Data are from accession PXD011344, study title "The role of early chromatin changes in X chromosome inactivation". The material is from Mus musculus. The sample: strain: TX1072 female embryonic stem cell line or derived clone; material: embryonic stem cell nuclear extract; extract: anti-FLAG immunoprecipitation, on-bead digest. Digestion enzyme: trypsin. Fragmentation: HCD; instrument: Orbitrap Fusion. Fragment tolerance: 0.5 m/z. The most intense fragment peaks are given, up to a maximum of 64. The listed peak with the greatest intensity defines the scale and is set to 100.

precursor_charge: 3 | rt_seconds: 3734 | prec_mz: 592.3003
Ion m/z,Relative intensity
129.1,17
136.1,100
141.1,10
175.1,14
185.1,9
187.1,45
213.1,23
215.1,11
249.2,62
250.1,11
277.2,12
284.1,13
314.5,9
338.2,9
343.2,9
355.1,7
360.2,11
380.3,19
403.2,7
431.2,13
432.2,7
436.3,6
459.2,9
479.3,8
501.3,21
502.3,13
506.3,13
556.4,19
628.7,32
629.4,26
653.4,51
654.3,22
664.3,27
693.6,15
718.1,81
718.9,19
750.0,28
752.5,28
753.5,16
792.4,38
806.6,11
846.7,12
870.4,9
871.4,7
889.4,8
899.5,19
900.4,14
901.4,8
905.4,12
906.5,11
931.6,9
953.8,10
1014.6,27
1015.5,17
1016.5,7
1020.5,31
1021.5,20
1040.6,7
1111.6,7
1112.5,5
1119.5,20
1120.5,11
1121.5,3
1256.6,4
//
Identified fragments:
y1 +R 175.1
y2 +Y 338.2
y3 +Y 501.3
y4 +Y 664.3
y6 +GA 792.4
y7 +L 905.4
y8 +D 1020.5
y9 +V 1119.5
y10 +H 1256.6
y10++ 628.7
y11++ +E 693.6
y12++ +I 750.0
y13++ +I 806.6
b2 +YI 277.2
b7 870.4
b9 +LG 1040.6
b10 +A 1111.6
b10++ 556.4
a2 249.2
Imm-Y 136.1
y8 M+1 1021.5
b10 M+1 1112.5
y9 M+1 1120.5
Peptide call: YIIEHVDLGAYYYR (secure)
Explained intensity: 43%
Organism: Mus musculus
Observed mass: 1773.879 Da